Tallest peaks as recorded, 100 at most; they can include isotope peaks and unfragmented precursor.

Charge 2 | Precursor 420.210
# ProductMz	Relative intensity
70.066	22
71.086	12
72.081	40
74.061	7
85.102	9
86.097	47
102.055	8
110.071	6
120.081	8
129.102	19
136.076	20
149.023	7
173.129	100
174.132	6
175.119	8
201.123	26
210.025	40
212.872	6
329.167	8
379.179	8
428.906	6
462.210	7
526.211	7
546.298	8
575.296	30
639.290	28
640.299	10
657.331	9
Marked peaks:
| m/z | ion |
|---|---|
| 175.119 | y1 |
| 379.179 | y3 |
| 526.211 | y4 |
| 639.290 | y5 |
| 201.123 | b2 |
| 462.210 | y4-CH4SO |
| 575.296 | y5-CH4SO |
| 74.061 | a1 |
| 173.129 | a2 |
| 72.081 | imm(V) |
| 86.097 | imm(L/I) |
| 174.132 | a2 M+1 |
| 640.299 | y5 M+1 |
Peptide: TVIM[Oxidation]M[Oxidation]GR (99%)
Modifications: oxidation on M4 and oxidation on M5
Elemental formula: C33H62N10O11S2
Intensity explained: 63%
Backbone bonds with an ion: 4 of 6
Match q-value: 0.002
Order not fixed by the main ion series: T1-V2, M5-G6

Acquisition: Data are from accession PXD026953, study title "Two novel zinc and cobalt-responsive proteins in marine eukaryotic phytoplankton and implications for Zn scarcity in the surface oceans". Experimental condition: organism: Thalassiosira pseudonana; strain: CCMP1335; material: whole cells; treatment: zinc added (no cobalt); time: log phase; medium: EDTA-buffered trace metal seawater medium. Digestion enzyme: trypsin. Note that the instrument was Q Exactive.